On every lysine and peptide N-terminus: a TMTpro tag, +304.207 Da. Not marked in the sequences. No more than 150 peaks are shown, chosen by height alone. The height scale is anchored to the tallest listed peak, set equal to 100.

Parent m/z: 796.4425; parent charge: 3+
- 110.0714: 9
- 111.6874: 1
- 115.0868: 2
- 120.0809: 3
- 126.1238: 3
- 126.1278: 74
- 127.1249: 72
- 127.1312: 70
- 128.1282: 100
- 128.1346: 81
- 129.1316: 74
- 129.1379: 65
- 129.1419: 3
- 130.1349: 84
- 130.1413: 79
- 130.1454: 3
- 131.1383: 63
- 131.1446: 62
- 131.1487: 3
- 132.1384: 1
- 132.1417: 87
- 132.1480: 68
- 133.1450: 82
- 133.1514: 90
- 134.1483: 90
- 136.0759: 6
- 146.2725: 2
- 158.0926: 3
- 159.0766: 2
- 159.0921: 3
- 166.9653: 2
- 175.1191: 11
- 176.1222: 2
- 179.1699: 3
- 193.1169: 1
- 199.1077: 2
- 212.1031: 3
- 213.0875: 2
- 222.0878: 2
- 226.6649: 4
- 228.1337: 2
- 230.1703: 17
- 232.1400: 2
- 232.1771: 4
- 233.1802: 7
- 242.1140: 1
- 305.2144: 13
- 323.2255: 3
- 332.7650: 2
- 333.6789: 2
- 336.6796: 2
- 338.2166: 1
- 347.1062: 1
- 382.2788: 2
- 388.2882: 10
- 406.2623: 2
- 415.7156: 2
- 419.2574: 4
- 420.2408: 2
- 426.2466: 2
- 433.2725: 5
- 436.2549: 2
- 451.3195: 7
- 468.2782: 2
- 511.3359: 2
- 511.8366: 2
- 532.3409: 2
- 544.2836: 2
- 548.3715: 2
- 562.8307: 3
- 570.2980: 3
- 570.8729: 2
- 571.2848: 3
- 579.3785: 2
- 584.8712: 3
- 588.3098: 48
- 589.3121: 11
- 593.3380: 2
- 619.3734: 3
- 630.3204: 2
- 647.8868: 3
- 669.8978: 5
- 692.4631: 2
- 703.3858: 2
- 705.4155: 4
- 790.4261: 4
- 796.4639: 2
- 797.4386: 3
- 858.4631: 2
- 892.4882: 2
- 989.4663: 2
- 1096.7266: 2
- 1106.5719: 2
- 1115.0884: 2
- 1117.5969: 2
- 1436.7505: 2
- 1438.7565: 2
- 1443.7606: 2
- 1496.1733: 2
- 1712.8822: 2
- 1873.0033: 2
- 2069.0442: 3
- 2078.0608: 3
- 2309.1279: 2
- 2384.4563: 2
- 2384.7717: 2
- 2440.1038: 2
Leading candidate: NIKGFMVQTGDPTGTGR 0.99
PTMs: only the fixed ones | Calculated monoisotopic mass: 2386.2924 Da | Cleavages seen: 8 of 16 | Protein match: Peptidyl-prolyl cis-trans isomerase-like 3 (PPIL3, Q9H2H8) | Location: 45-61 | Species: Homo sapiens | Order not fixed by the main ion series: K3-G4, M6-V7, Q8-D11, P12-T15
Fragment annotation: tag reporter 128.1282; tag reporter 133.1514; tag reporter 134.1483; tag reporter 132.1417; tag reporter 130.1349; tag reporter 133.1450; tag reporter 128.1346; tag reporter 130.1413; tag reporter 126.1278; tag reporter 129.1316; tag reporter 127.1249; tag reporter 127.1312; tag reporter 132.1480; tag reporter 129.1379; tag reporter 131.1383; tag reporter 131.1446; y6 588.3098; tag ion 305.2144; y6 M+1 589.3121; y1 175.1191; b1 419.2574; imm F 120.0809; b5++ 584.8712; tag reporter 131.1487; tag reporter 129.1419; y6-NH3 571.2848; tag reporter 126.1238; y1-NH3 158.0926; y6-H2O 570.2980; tag reporter 130.1454; y2 232.1400; y10 989.4663; y1 M+1 176.1222; b2 532.3409; b4++ M+1 511.8366; b4++ 511.3359; tag reporter 132.1384

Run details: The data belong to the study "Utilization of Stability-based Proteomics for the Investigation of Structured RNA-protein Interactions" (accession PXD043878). This sample is of Homo sapiens origin. Conditions of this sample: strain: LNCaP; material: nuclear lysate. The sample was digested using trypsin. The fragmentation method was HCD, and the measurements were made on Orbitrap Exploris 480.